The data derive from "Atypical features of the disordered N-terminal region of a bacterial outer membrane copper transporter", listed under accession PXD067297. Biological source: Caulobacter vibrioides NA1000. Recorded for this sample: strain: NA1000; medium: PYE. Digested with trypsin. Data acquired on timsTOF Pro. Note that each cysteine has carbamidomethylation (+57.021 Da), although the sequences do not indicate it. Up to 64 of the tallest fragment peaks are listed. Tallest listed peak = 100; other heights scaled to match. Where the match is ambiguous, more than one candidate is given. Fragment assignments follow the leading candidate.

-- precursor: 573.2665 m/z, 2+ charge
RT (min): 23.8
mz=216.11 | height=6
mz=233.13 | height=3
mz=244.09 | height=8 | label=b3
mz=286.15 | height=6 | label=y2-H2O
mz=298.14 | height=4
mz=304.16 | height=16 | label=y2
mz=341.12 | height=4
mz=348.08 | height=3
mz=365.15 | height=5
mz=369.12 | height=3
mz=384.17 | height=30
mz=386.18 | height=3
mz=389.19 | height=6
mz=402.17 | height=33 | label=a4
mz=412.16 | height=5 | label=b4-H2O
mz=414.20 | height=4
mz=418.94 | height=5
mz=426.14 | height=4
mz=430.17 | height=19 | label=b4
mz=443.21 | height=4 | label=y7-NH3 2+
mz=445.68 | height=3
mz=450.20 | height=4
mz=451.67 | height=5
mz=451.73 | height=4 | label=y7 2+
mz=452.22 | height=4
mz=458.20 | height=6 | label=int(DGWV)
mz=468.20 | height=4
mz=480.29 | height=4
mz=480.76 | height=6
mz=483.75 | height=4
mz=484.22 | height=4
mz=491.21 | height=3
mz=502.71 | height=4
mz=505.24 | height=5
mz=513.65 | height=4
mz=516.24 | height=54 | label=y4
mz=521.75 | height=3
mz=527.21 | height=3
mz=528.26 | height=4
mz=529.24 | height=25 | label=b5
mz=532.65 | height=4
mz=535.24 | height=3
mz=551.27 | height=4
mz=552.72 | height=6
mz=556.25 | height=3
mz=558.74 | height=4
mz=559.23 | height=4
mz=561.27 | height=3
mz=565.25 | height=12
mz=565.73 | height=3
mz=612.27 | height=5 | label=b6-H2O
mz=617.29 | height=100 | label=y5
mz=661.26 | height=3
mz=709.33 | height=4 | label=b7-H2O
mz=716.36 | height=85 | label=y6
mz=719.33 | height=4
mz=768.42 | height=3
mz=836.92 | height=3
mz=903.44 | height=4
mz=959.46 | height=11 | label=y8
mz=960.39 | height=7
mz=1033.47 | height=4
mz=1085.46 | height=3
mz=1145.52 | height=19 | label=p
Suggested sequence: ADGWVTPDER 99%
Mods: none; Chemical formula: C49H72N14O18; Calculated monoisotopic mass: 1144.5149 Da; Precursor error: +3.1 ppm; Matched intensity: 65%; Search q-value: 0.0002; Neutral mass: 1144.518 Da; Stretches of unproven order: A1-D2, P7-D8, E9-R10